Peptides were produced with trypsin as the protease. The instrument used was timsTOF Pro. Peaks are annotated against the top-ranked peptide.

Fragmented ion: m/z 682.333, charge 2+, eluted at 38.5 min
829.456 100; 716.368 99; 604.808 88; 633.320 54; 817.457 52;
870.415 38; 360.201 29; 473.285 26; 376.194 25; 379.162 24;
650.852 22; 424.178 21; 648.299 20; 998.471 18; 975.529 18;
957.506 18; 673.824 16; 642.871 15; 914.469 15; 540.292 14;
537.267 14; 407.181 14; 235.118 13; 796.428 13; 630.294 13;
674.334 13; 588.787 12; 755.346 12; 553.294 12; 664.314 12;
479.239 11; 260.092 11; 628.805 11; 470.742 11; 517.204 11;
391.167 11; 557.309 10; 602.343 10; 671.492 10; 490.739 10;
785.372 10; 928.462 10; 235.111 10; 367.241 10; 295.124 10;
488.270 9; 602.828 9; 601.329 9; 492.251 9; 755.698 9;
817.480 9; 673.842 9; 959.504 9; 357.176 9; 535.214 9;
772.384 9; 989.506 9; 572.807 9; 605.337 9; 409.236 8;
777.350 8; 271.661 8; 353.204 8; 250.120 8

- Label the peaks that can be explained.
  260.092: b3 | 357.176: int(QLD) | 360.201: y3 | 470.742: y8-NH3(2+) | 473.285: y4 | 517.204: b5-H2O | 535.214: b5 | 630.294: b6-H2O | 648.299: b6 | 673.824: precursor-NH3(2+) | 716.368: y6 | 829.456: y7 | 957.506: y8

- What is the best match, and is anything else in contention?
  GSN[Deamidated]FQLDQLQGR [good, 95%]

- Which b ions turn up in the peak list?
  b3, b5 and b6.

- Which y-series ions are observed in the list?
  y3, y4, y6, y7 and y8.